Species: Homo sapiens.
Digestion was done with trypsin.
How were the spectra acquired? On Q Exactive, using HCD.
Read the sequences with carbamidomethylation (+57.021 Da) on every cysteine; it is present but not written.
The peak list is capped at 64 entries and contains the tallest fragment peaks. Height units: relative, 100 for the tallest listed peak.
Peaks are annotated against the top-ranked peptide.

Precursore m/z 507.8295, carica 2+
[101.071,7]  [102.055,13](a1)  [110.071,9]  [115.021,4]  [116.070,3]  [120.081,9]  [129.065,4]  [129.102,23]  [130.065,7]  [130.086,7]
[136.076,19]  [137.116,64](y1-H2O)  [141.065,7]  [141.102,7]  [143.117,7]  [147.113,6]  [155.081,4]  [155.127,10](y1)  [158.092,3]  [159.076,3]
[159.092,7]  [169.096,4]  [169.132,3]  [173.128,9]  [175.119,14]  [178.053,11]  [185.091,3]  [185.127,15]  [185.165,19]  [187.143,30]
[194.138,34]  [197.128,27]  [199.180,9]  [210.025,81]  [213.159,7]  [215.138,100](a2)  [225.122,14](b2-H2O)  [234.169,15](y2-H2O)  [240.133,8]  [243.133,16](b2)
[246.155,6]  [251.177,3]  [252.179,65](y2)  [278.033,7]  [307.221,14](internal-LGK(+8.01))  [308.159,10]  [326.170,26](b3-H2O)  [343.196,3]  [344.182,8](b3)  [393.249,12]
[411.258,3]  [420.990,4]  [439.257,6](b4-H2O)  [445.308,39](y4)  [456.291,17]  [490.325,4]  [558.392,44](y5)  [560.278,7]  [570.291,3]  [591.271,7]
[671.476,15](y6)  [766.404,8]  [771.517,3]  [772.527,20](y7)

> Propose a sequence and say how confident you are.
ELTLLGK(+8.01)PK(+8.01) (confidence 0.99)

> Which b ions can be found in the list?
b2 and b3.

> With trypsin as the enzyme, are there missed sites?
It has none.

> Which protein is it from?
Transcription factor A, mitochondrial (TFAM, Q00059), residues 148 to 156.

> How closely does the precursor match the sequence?
Theory gives m/z 507.8301; the error is then -1.1 ppm.